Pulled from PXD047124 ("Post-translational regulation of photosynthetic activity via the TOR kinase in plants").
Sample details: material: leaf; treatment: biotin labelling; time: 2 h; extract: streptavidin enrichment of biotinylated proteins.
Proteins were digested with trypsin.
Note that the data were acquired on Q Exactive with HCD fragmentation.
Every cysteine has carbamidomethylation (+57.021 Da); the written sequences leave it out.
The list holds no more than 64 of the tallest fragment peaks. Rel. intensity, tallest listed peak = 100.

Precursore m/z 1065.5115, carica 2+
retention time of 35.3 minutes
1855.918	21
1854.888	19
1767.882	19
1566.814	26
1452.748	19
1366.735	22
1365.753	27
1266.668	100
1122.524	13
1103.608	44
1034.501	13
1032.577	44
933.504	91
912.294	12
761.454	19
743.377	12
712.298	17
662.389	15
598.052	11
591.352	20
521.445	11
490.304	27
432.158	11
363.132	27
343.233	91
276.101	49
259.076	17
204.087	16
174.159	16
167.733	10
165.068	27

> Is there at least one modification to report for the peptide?
Yes, the peptide carries oxidation on M1.

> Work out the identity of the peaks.
b2-NH3 259.076, b2 276.101, y3 343.233, b3 363.132, b4-H2O 432.158, y4 490.304, y5 591.352, y6 662.389, y7 761.454, y9 933.504, y10 1032.577, y11 1103.608, y12 1266.668, y13 1365.753, y14 1452.748, y15 1566.814, y17 1767.882, y18 1854.888

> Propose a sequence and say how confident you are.
M(ox)QSSNNSVYAVGDVATFPVK (near certain)

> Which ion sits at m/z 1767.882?
The ion observed at m/z 1767.882 is y17. It represents the last 17 residues (SNNSVYAVGDVATFPVK), charge 1+.

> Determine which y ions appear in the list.
y3, y4, y5, y6, y7, y9, y10, y11, y12, y13, y14, y15, y17 and y18.

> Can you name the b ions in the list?
b2 and b3.

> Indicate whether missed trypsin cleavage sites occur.
Missed sites: 0.